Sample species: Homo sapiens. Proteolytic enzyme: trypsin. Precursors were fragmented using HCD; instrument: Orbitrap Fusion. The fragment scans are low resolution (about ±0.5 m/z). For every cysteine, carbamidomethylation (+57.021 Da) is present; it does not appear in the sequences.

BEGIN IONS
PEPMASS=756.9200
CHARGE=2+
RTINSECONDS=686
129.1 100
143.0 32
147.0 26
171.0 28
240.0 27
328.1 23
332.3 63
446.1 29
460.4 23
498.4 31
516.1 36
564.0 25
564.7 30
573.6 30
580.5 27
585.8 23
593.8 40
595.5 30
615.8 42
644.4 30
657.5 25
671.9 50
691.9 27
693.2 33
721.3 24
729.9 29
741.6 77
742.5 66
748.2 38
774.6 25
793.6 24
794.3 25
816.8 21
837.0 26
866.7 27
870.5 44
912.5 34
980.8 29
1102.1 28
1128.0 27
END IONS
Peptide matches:
* AVSEEQQPALKGKK | 99%
Mods: none; Share of listed intensity explained: 44%; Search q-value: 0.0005; Protein's organism: Homo sapiens; Residues the ladder does not order: S3-E4, P8-A9, G12-K13
Fragment matches: [(147.0, "y1"), (332.3, "y3"), (460.4, "y4"), (573.6, "y5"), (741.6, "y7"), (564.0, "y10++"), (671.9, "y12++"), (721.3, "y13++"), (171.0, "b2"), (516.1, "b5"), (129.1, "y1-H2O"), (240.0, "b3-H2O"), (143.0, "a2"), (644.4, "b6 or y6"), (748.2, "precursor-H2O++")]